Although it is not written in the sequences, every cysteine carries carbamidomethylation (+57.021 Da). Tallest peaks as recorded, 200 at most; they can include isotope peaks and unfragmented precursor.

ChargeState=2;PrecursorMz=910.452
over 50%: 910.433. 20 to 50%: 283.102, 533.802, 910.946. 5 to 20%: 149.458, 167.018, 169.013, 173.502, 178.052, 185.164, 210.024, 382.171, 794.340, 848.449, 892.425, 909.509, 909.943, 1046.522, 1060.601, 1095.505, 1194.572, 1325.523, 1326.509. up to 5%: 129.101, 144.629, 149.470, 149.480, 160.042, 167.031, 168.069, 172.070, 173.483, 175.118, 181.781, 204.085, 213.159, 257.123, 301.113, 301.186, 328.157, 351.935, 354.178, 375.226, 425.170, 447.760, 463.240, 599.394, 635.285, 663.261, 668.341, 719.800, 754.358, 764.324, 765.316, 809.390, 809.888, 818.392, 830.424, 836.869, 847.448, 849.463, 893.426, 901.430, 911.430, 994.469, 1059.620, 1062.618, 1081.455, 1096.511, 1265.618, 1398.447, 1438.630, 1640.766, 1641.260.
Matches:
#1 LAQQNAVTSLSEDCKR: 99%
Modifications: only the fixed ones; Formula: C73H126N24O28S; Bonds covered: 9 of 15; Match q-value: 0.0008; Protein: Protein-tyrosine kinase 2-beta (Ptk2b, Q9QVP9); Organism: Mus musculus; Observed mass: 1818.889 Da; Stretches of unproven order: L1-A2, Q4-N5, S9-L10, S11-D13, C14-K15
Marked peaks: y1 = 175.118, y3 = 463.240, y13^2 = 754.358, y6 = 794.340, y14-H2O^2 = 809.390, y14-H2O^2 isotope = 809.888, y14^2 = 818.392, precursor-H2O^2 = 901.430, y8 = 994.469, y9 = 1095.505, y9 isotope = 1096.511, y10 = 1194.572, y11 = 1265.618

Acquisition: The sample material stems from Mus musculus. Proteins were cut into peptides with trypsin. Fragmentation: HCD; instrument: Orbitrap Fusion Lumos.